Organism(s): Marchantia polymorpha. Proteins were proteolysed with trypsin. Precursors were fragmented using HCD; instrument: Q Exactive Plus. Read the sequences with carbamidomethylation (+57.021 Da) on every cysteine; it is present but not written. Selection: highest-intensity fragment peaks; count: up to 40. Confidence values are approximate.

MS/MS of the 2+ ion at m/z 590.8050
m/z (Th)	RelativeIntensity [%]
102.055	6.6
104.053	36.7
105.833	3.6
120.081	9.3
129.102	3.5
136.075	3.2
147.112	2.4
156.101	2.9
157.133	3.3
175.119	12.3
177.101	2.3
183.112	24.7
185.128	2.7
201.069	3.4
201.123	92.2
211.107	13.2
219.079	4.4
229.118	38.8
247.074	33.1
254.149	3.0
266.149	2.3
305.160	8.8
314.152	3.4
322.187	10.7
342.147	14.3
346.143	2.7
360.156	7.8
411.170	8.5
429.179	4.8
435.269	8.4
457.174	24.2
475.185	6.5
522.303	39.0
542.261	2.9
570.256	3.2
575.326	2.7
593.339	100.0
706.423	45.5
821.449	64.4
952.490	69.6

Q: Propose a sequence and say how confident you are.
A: EVMDIASIFR
Conf.: 0.99

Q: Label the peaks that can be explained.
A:
102.06	a1
104.05	imm M
120.08	imm F
157.13	internal-IA-CO
175.12	y1
185.13	internal-IA
201.12	a2
211.11	b2-H2O
219.08	internal-MD-CO
229.12	b2
247.07	internal-MD
305.16	y2-NH3
322.19	y2
342.15	b3-H2O
346.14	internal-VMD
360.16	b3
435.27	y3
457.17	b4-H2O
475.19	b4
522.30	y4
570.26	b5-H2O
575.33	y5-H2O
593.34	y5
706.42	y6
821.45	y7
952.49	y8

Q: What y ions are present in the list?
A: y1, y2, y3, y4, y5, y6, y7 and y8.

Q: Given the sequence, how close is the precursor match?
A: Taking 590.8052 as the calculated m/z, the error equals -0.3 ppm.

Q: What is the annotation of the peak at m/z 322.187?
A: Assignment for m/z 322.187: y2, i.e. the last 2 residues (FR), charge 1+.